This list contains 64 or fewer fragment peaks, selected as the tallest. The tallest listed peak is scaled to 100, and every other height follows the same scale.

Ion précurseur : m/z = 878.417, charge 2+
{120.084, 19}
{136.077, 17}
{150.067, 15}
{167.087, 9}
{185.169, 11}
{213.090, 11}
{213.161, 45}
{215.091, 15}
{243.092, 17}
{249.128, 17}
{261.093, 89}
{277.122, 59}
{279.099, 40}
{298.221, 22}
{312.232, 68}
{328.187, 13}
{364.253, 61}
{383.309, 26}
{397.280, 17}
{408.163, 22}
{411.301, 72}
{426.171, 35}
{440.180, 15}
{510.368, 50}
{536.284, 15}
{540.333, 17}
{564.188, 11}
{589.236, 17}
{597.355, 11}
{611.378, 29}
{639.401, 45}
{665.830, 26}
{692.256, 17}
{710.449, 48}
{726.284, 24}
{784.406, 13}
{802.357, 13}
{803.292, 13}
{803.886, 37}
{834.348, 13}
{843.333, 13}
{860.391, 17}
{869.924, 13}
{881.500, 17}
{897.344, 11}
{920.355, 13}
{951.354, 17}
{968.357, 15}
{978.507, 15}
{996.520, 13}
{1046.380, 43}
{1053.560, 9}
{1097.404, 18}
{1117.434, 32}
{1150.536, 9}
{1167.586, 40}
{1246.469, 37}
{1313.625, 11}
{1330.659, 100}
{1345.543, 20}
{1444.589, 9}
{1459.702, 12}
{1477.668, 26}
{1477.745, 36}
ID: IVVVVEAGNDGNYFEM - 99%
Molecular formula: C78H118N18O26S; Monoisotopic mass: 1754.8185 Da; Measured neutral mass: 1754.819 Da; Termini: one end was not made by the enzyme
Fragment assignments: 120.084 Imm-F; 136.077 Imm-Y; 213.161 b2+; 261.093 y2-H2O+; 277.122 internal FE; 279.099 y2+; 312.232 b3+; 328.187 internal VVE; 397.280 internal VVVV; 408.163 y3-H2O+; 411.301 b4+; 426.171 y3+; 440.180 internal YFE; 510.368 b5+; 589.236 y4+; 639.401 b6+; 710.449 b7+; 881.500 b9+; 978.507 b10-H2O+; 996.520 b10+; 1046.380 y9+; 1053.560 b11+; 1117.434 y10+; 1167.586 b12+; 1246.469 y11+; 1313.625 b13-NH3+; 1330.659 b13+; 1345.543 y12+; 1444.589 y13+; 1459.702 b14-H2O+; 1477.745 b14+

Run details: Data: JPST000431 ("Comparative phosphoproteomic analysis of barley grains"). Sample details: organism: Hordeum vulgare; material: seed embryo; extract: phosphopeptide enrichment (HAMMOC). Protease used: trypsin. The peptides were measured on TripleTOF 5600.